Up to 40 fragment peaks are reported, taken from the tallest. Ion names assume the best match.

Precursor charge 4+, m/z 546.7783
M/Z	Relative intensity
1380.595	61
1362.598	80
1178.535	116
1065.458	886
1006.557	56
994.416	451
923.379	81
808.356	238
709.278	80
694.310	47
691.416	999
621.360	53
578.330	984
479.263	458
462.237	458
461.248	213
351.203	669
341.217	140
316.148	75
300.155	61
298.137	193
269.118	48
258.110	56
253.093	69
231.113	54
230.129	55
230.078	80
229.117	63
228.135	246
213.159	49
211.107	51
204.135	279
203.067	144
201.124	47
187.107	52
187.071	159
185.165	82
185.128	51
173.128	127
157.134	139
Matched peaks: 204.135 y2; 351.203 y3; 479.263 y4; 578.330 y5; 691.416 y6; 1006.557 y9; 230.078 b3; 709.278 b7; 808.356 b8; 923.379 b9; 994.416 b10; 1065.458 b11; 1178.535 b12; 1380.595 b14; 187.107 y2-NH3; 461.248 y4-H2O; 462.237 y4-NH3; 1362.598 b14-H2O; 157.134 int(AL-CO); 173.128 int(SL-CO); 185.128 int(AL); 185.165 int(LV-CO); 187.071 int(DA); 201.124 int(SL); 203.067 int(DS); 213.159 int(LV); 228.135 int(QV); 229.117 int(LD); 253.093 int(DH); 258.110 int(DAA); 298.137 int(LDS-H2O); 300.155 int(ALD); 316.148 int(LDS); 341.217 int(LVQ)
Best candidate: GGDVDHQVDAALDSLLVQFGK
Assignment confidence: 99%
Modified residues: none
Cleavages seen: 13 of 20
From protein: Transaldolase (BJF96_g5255, A0A444RSW9)
Position in protein: 64-84
Organism: Verticillium dahliae
Observed mass: 2183.084 Da
Residues the ladder does not order: G1-D3, V4-Q7, D13-S14, G20-K21

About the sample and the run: Taxon: Verticillium dahliae JR2. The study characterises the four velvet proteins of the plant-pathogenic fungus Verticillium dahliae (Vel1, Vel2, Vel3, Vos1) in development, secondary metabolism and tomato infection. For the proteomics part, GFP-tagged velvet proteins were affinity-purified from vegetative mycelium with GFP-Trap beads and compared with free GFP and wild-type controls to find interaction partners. Experimental condition: strain: JR2; material: mycelium; medium: potato dextrose medium; time: 72 h growth; extract: GFP-Trap affinity pull-down. enzyme=trypsin. Analysis was carried out on Q Exactive HF. Fragments with a clear isotope pattern were recalculated as singly charged ions.